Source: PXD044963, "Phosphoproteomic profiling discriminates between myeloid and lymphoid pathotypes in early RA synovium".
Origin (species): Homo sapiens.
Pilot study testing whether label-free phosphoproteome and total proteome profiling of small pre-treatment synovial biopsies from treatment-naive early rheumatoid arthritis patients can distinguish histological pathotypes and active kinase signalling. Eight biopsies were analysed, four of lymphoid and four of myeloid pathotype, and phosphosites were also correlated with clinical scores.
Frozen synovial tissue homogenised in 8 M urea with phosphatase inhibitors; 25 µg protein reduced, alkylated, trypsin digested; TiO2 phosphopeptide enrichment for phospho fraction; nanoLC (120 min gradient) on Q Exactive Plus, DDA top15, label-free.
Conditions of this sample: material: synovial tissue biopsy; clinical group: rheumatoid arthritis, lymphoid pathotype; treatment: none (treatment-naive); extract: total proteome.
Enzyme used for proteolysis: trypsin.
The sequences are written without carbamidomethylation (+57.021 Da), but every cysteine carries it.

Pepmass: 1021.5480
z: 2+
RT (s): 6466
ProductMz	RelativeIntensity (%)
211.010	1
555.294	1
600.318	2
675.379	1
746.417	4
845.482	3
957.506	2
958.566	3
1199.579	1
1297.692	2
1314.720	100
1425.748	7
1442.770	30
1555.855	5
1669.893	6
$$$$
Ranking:
1. VAMANIQPQMLVAGATSIAR | 0.90
Modifications: none | Chemical formula: C87H152N26O26S2 | Calculated monoisotopic mass: 2041.0813 Da | Explained intensity: 97% | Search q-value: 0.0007 | Organism: Homo sapiens | Observed mass: 2041.081 Da
Interpreted peaks: y(13) = 1314.72; y(14) = 1442.77; y(14)-NH3 = 1425.75; y(16) = 1669.89; y(15) = 1555.86; y(8) = 746.42; y(9) = 845.48; y(10) = 958.57; y(13)-NH3 = 1297.69; b(6) = 600.32; y(7) = 675.38